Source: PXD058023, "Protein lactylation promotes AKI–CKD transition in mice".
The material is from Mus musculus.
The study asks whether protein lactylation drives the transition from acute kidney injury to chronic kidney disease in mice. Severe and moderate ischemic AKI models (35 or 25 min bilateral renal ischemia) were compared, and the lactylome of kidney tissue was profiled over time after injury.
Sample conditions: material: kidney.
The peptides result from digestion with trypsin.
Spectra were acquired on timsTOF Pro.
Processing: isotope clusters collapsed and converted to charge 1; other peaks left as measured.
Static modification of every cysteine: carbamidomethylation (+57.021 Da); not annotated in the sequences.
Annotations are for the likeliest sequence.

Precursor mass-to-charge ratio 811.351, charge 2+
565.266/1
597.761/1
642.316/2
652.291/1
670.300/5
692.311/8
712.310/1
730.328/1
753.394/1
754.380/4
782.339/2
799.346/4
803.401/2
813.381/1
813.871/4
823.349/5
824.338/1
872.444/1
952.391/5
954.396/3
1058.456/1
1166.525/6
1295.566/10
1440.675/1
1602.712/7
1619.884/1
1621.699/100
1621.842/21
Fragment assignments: 652.29 (b4-H2O), 670.30 (b4), 692.31 (y6), 799.35 (b5), 823.35 (y7), 952.39 (y8), 1166.53 (y9), 1295.57 (y10), 1621.70 (precursor)
Peptide call: YYEK(+86.04)EMQCAGTR (high)
PTMs: hydroxyisobutyrylation on K4; Elemental formula: C68H104N18O24S2; Calculated monoisotopic mass: 1620.6912 Da; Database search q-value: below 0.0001; Source protein: Complement factor I (Cfi, Q61129); Observed mass: 1620.687 Da; Order not shown by the fragments: Q7-R12